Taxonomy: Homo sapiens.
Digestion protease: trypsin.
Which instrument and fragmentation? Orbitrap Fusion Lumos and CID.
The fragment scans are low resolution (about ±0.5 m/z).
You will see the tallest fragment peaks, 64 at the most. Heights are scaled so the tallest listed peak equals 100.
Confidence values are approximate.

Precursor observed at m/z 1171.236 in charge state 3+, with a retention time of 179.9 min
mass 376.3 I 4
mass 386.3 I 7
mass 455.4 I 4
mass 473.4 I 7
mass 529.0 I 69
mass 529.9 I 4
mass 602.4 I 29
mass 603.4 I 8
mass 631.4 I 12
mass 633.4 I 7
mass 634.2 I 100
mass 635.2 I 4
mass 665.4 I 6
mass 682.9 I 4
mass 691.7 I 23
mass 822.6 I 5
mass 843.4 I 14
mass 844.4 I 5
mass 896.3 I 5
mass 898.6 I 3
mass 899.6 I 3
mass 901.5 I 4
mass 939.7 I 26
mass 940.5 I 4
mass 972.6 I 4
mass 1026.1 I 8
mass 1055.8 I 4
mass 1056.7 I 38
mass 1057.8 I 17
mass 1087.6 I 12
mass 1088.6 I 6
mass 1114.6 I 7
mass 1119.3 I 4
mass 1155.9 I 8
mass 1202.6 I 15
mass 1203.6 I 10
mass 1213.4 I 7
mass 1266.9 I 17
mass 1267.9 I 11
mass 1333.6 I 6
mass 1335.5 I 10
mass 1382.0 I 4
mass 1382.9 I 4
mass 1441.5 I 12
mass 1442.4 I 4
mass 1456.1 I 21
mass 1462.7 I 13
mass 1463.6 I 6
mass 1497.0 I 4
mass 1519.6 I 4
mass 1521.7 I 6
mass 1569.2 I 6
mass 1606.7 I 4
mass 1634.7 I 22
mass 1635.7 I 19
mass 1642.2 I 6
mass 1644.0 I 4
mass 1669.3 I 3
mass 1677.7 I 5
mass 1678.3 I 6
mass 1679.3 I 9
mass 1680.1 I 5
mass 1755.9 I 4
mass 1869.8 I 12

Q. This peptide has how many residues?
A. Length: 25 residues.

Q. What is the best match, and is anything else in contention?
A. [TMT6plex]-AGLC[Carbamidomethyl]PDEDDMEGDSFFDDPIPK[TMT6plex]PEK[TMT6plex] (prob. 99%)

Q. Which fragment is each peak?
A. 376.3 y1, 529.0 y5++, 602.4 y3, 631.4 b4, 634.2 y7++, 691.7 y8++, 822.6 y10++, 843.4 b6, 844.4 b6 isotope, 939.7 y12++, 972.6 b7, 1056.7 y5, 1057.8 y5 isotope, 1087.6 b8, 1088.6 b8 isotope, 1114.6 b18-H2O++, 1155.9 y16++, 1202.6 b9, 1203.6 b9 isotope, 1213.4 y17++, 1266.9 y7, 1267.9 y7 isotope, 1333.6 b10, 1335.5 y19++, 1382.0 y8, 1382.9 y8 isotope, 1441.5 y21++, 1456.1 b22++, 1462.7 b11, 1463.6 b11 isotope, 1497.0 y9, 1519.6 b12, 1634.7 b13, 1635.7 b13 isotope, 1644.0 y10